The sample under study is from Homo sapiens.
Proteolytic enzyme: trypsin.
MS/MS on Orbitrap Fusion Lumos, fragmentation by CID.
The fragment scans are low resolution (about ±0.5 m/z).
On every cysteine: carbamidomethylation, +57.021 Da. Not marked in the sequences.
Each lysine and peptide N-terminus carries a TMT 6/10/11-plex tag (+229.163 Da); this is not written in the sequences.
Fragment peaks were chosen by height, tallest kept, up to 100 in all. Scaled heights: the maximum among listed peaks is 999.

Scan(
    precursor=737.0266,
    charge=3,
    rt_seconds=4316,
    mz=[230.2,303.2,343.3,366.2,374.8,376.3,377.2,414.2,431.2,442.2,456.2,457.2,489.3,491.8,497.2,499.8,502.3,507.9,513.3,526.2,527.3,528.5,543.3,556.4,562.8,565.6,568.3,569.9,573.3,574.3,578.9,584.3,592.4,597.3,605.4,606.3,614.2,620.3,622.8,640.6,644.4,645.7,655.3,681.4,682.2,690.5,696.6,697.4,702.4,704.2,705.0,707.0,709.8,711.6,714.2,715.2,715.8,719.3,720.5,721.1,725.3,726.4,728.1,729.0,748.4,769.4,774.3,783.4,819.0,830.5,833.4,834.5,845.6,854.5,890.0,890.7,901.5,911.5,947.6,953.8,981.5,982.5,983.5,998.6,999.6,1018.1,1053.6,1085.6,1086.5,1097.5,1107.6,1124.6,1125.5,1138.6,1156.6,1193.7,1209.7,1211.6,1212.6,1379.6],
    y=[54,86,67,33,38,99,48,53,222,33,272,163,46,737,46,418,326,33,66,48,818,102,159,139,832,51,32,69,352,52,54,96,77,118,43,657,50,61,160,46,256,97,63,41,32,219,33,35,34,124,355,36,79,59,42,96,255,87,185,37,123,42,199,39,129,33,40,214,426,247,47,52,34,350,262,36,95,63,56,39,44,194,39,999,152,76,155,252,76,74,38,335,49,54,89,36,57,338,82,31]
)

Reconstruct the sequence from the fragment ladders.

Precursor (3+) at m/z 737.0266: neutral mass 2208.058 Da.

y series from the C-terminal end, starting value H2O + H+ (19.018):
y2 303.2: +284.2 = tentatively F + H, or H + M(+15.99), or Q + R, order unknown
y3 431.2: +128.0 = Q
y4 502.3: +71.1 = A
y5 573.3: +71.0 = A
y6 644.4: +71.1 = A
y7 830.5: +186.1 = W
y8 901.5: +71.0 = A
y9 998.6: +97.1 = P
y10 1085.6: +87.0 = S
y11 1156.6: +71.0 = A
End of the y ladder to MH+: 1052.5 = unidentified residues

b series, N-terminal end first, starting from the mass of a proton (1.007):
b ion 620.3: +619.3 = unidentified residues
b ion 748.4: +128.1 = Q
b ion 911.5: +163.1 = Y
b ion 982.5: +71.0 = A
b ion 1053.6: +71.1 = A
b ion 1124.6: +71.0 = A
b ion 1211.6: +87.0 = S
b ion 1379.6: +168.0 = tentatively A + P, order unknown

What the steps support is <619.3>QYAAASPAWAAAQ<284.2>; they leave the rest open.

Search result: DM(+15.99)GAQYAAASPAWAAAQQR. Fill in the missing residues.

Gap 619.3 -> (+229.16)-DM(+15.99)GA (619.284)
Gap 284.2 -> QR (284.160)
Calculated mass 2208.058 Da; observed 2208.058 Da.

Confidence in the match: near certain
Peak annotations: 303.2 is y2 | 431.2 is y3 | 502.3 is y4 | 573.3 is y5 | 644.4 is y6 | 830.5 is y7 | 901.5 is y8 | 998.6 is y9 | 499.8 is y9(2+) | 1085.6 is y10 | 543.3 is y10(2+) | 1156.6 is y11 | 578.9 is y11(2+) | 614.2 is y12(2+) | 620.3 is b4 | 748.4 is b5 | 911.5 is b6 | 456.2 is b6(2+) | 982.5 is b7 | 1053.6 is b8 | 527.3 is b8(2+) | 1124.6 is b9 | 562.8 is b9(2+) | 1211.6 is b10 | 606.3 is b10(2+) | 1379.6 is b12 | 690.5 is b12(2+) | 783.4 is b13(2+) | 819.0 is b14(2+) | 854.5 is b15(2+) | 890.0 is b16(2+) | 1018.1 is b18(2+) | 414.2 is y3-NH3 | 981.5 is y9-NH3 | 1138.6 is y11-H2O | 1209.7 is y12-H2O | 597.3 is b10-H2O(2+) | 681.4 is b12-H2O(2+) | 574.3 is y5 M+1 | 983.5 is b7 M+1 | 999.6 is y9 M+1 | 1086.5 is y10 M+1 | 1125.5 is b9 M+1 | 1212.6 is b10 M+1